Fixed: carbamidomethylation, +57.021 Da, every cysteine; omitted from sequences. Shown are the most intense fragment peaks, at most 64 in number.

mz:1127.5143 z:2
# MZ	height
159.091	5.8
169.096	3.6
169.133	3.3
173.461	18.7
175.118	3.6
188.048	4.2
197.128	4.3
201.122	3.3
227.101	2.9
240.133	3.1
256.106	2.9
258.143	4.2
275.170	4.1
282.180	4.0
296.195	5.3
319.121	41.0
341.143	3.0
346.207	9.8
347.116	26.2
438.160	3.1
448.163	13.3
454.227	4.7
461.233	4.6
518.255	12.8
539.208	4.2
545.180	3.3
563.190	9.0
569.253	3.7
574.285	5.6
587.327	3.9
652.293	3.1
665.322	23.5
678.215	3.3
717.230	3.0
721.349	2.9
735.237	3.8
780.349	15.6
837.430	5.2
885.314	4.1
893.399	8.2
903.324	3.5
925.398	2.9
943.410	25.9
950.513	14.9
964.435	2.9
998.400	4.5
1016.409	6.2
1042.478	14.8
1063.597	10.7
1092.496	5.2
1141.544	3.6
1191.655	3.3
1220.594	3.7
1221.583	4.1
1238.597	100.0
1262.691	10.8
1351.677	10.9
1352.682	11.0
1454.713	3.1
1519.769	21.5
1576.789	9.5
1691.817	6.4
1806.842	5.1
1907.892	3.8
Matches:
  CWTDN[Deamidated]GPALPVVYDFGDAQK (prob. 50%)
  CWTDN[Deamidated]GPAIPVVYDFGDAQK (prob. 50%)
The I/L forms fit the peaks equally well.
Measured neutral mass: 2253.014 Da
Ion assignments, taking the likeliest candidate:
ion	m/z
y11	1238.597
a2	319.121
b2	347.116
y8	943.410
y6	665.322
y14	1519.769
y7	780.349
y9	1042.478
b3	448.163
y5	518.255
y12 isotope	1352.682
y12	1351.677
y3	346.207
y15	1576.789
b4	563.190
y16	1691.817
b9	1016.409
imm(W)	159.091
int(PVVYD)	574.285
int(PVV)	296.195
y17	1806.842
y4	461.233
b9-H2O	998.400
int(PV)	197.128
y2-NH3	258.143
y11-NH3	1221.583
b8-H2O	885.314
y2	275.170
int(PAL)	282.180
b6	735.237
y18	1907.892
y11-H2O	1220.594
int(PA)	169.096
y10	1141.544
b8	903.324
b4-H2O	545.180
int(PV-CO)	169.133
b5	678.215
b6-H2O	717.230
int(N[Deamidated]GPA)	341.143
y8-H2O	925.398
int(PVVYDF)	721.349

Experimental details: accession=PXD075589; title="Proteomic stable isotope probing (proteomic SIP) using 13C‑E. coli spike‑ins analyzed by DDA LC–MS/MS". Conditions of this sample: organism: mouse gut microbiome with Escherichia coli spike-in; material: feces peptides spiked with E. coli peptides; treatment: 13C-labeled E. coli peptide spike-in; dose: 50 atom% 13C. Digestion of the proteins employed trypsin. Spectra were acquired by HCD fragmentation; the instrument was Orbitrap Fusion.